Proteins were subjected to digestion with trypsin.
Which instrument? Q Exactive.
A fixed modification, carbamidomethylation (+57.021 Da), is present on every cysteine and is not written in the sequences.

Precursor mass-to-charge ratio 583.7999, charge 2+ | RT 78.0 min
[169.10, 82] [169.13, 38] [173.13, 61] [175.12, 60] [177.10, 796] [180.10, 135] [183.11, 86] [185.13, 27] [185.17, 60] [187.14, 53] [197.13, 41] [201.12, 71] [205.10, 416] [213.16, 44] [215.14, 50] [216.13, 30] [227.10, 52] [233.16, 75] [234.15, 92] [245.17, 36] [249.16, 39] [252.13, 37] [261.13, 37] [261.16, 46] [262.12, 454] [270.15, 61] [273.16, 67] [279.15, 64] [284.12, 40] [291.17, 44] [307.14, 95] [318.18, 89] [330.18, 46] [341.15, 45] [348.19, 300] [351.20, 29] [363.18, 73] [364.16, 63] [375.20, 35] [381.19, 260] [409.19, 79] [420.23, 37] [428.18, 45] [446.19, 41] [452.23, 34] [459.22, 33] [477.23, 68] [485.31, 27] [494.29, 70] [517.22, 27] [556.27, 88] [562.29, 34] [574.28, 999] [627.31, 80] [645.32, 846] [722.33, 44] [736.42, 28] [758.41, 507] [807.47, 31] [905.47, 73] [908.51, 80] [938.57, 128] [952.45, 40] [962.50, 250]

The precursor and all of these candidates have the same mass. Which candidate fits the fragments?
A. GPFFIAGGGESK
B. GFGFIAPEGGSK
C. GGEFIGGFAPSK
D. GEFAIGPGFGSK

Answer: B, GFGFIAPEGGSK. Matched fragment ions of the b and y series: 3 for A, 12 for B, 1 for C and 2 for D.

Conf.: confident
Peak identities: 169.10 (int. AP), 177.10 (a2), 185.13 (int. IA), 205.10 (b2), 216.13 (y2-H2O), 227.10 (int. PE), 233.16 (int. FI-CO), 234.15 (y2), 261.16 (int. FI), 262.12 (b3), 284.12 (int. PEG), 291.17 (y3), 318.18 (int. GFI), 330.18 (y4-H2O), 341.15 (int. PEGG), 348.19 (y4), 381.19 (a4), 409.19 (b4), 428.18 (int. PEGGS), 459.22 (y5-H2O), 477.23 (y5), 556.27 (y6-H2O), 574.28 (y6), 627.31 (y7-H2O), 645.32 (y7), 758.41 (y8), 905.47 (y9), 962.50 (y10)